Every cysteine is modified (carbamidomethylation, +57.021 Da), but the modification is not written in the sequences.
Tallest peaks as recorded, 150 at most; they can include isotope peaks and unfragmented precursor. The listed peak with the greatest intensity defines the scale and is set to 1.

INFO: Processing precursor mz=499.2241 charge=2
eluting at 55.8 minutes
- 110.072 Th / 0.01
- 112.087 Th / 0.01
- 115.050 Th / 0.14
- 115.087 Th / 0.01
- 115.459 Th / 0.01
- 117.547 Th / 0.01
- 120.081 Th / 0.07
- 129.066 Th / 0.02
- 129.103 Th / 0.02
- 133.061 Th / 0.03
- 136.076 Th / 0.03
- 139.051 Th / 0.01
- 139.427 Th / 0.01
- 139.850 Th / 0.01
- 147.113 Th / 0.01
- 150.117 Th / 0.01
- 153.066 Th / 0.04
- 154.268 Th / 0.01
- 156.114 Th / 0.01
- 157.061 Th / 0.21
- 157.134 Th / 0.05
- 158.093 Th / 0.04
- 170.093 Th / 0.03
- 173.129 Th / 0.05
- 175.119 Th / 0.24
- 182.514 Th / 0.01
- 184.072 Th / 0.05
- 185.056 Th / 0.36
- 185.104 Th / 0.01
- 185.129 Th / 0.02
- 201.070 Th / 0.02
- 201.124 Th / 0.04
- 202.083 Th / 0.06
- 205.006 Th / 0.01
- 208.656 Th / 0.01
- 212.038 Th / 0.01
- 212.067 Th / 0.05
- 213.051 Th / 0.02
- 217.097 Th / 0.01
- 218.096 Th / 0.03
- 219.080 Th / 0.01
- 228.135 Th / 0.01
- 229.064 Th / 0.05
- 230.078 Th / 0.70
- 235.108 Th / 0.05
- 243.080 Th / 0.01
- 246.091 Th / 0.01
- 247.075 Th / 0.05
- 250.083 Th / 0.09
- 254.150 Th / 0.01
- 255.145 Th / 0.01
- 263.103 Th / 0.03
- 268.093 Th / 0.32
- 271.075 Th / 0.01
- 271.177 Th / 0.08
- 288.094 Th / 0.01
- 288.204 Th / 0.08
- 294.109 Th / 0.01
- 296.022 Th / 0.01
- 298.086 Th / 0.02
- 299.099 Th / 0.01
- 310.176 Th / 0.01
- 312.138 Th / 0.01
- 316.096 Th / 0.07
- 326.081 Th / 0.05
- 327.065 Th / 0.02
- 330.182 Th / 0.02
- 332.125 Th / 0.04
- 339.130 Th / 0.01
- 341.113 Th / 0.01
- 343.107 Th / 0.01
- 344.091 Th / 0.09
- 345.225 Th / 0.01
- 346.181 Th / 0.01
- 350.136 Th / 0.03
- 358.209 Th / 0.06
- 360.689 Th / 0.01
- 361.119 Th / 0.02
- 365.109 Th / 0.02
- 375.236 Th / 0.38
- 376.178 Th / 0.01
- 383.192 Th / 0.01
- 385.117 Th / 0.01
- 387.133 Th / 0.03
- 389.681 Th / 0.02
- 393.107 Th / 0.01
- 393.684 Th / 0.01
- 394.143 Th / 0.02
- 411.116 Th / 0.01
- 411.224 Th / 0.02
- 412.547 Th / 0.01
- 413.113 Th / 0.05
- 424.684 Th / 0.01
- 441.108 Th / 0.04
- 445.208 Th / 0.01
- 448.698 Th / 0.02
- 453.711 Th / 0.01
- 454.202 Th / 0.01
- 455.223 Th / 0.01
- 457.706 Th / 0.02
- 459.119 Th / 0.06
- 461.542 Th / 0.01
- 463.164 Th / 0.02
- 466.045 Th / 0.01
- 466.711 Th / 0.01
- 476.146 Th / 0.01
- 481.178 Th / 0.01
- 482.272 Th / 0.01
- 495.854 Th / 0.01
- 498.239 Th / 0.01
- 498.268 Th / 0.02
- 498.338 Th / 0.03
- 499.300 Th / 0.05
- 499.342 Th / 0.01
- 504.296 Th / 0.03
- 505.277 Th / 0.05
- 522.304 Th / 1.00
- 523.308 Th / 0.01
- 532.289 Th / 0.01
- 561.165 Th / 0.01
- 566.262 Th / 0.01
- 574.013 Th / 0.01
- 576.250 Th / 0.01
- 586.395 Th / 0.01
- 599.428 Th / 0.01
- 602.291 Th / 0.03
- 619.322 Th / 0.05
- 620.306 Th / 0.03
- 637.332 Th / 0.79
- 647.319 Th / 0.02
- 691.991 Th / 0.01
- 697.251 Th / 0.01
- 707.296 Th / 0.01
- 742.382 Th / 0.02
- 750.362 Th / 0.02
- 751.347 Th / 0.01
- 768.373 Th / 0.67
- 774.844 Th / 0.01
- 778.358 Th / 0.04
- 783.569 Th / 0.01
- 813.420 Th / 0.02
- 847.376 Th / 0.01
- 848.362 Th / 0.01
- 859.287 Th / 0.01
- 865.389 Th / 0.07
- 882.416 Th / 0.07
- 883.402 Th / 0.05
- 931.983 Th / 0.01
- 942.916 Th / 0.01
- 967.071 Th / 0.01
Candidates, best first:
1) N[Deamidated]NMDFSIR - 50%
2) NN[Deamidated]MDFSIR - 50%
Measured neutral mass: 996.434 Da
Peak labels (best match): 112.09 = immonium R-NH3, 120.08 = immonium F, 158.09 = y1-NH3, 173.13 = int SI-CO, 175.12 = y1, 201.12 = int SI, 202.08 = a2, 212.07 = b2-H2O, 213.05 = b2-NH3, 217.10 = int FS-H2O, 218.10 = int NM-CO, 219.08 = int MD-CO, 230.08 = b2, 235.11 = int FS, 246.09 = int NM, 247.08 = int MD, 263.10 = int DF, 271.18 = y2-NH3, 288.20 = y2, 332.13 = int DFS-H2O, 343.11 = b3-H2O, 344.09 = b3-NH3, 350.14 = int DFS, 358.21 = y3-NH3, 361.12 = b3, 375.24 = y3, 376.18 = y6-NH3++, 394.14 = int MDF, 459.12 = b4-NH3, 476.15 = b4, 481.18 = int MDFS, 504.30 = y4-H2O, 505.28 = y4-NH3, 522.30 = y4, 523.31 = y4 isotope, 619.32 = y5-H2O, 620.31 = y5-NH3, 637.33 = y5, 750.36 = y6-H2O, 751.35 = y6-NH3, 768.37 = y6, 865.39 = y7-NH3, 882.42 = y7

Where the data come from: Sampled organism(s): Homo sapiens. Conditions of this sample: clinical group: histologically normal; time: adult; material: frontal cortex; extract: basic reversed-phase peptide fractionation; method: basic reversed-phase fractionation, LTQ Orbitrap Elite; fraction: 02. Digestion was done with trypsin. The spectra were recorded with HCD fragmentation.